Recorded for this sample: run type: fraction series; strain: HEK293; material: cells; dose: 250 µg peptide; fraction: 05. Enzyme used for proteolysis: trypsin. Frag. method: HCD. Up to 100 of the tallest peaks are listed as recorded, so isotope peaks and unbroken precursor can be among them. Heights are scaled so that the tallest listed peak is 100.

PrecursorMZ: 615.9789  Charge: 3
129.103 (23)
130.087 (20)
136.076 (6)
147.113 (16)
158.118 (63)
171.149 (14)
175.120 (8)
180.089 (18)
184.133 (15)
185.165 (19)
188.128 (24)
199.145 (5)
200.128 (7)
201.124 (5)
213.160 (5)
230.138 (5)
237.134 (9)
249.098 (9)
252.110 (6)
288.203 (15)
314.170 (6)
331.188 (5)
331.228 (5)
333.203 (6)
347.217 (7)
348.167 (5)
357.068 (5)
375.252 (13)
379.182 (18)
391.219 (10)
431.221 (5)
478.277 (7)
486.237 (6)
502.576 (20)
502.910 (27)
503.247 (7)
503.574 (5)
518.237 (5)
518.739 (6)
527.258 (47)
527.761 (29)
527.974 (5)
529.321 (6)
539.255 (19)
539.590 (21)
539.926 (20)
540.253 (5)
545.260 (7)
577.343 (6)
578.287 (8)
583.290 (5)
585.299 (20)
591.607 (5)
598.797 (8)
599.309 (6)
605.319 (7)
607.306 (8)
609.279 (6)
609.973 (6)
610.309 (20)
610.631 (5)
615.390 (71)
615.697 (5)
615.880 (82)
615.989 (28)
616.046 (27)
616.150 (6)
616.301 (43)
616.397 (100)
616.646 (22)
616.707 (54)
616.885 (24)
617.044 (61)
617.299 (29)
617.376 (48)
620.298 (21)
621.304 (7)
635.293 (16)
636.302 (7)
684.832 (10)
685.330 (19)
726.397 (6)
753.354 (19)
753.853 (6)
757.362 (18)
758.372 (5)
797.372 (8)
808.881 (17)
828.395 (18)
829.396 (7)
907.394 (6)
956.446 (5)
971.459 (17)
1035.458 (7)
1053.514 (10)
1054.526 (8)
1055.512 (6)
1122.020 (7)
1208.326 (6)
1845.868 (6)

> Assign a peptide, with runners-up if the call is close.
* VLQHVSEPQAHQESTR - 99%

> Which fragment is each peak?
175.120: y1, 185.165: a2, 213.160: b2, 379.182: y6++, 478.277: b4, 502.576: y13+++, 502.910: y13+++ iso1, 503.247: y13+++ iso2, 518.739: y9-NH3++, 527.258: y9++, 527.761: y9++ iso1, 545.260: y14+++, 577.343: b5, 609.973: prec-H2O+++, 610.309: prec-NH3+++, 620.298: y5, 621.304: y5 iso1, 635.293: y11++, 684.832: y12++, 753.354: y13++, 753.853: y13++ iso1, 757.362: y6, 758.372: y6 iso1, 808.881: y14-NH3++, 828.395: y7, 829.396: y7 iso1, 956.446: y8, 1053.514: y9, 1054.526: y9 iso1